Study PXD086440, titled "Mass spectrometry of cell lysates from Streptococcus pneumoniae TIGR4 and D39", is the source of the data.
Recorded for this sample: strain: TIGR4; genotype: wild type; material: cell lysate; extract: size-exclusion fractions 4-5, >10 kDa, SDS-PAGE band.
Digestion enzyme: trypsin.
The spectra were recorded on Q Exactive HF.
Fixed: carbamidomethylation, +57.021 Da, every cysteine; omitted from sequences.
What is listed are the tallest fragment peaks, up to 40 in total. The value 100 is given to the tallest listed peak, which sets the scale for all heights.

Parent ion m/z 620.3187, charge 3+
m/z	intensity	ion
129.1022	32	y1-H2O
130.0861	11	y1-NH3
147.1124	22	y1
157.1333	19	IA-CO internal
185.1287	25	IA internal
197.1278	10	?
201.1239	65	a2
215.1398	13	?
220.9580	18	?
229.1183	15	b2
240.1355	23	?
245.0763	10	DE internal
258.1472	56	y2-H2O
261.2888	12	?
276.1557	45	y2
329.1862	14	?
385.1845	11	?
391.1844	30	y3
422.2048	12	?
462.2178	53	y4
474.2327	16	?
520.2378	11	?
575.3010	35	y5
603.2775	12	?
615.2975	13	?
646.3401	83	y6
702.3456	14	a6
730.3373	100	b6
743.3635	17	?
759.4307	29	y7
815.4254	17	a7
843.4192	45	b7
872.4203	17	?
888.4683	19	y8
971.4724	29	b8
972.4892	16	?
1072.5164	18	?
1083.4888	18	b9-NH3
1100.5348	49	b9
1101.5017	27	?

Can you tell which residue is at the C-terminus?
Lysine, i.e. K.

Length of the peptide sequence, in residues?
Peptide length = 16 residues.

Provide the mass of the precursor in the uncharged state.
The expression (m/z − 1.00728) × 3 evaluates to 1857.934 Da.

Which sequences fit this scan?
DLSREELQEIALADEK [0.99]

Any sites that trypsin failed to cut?
The number of missed sites is 1: after R4.

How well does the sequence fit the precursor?
Using the theoretical m/z of 620.3179, one obtains an error of +1.2 ppm.

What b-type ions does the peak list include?
b2, b6, b7, b8 and b9.

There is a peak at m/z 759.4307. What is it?
m/z 759.4307, ion y7, the last 7 residues (IALADEK), charge 1+.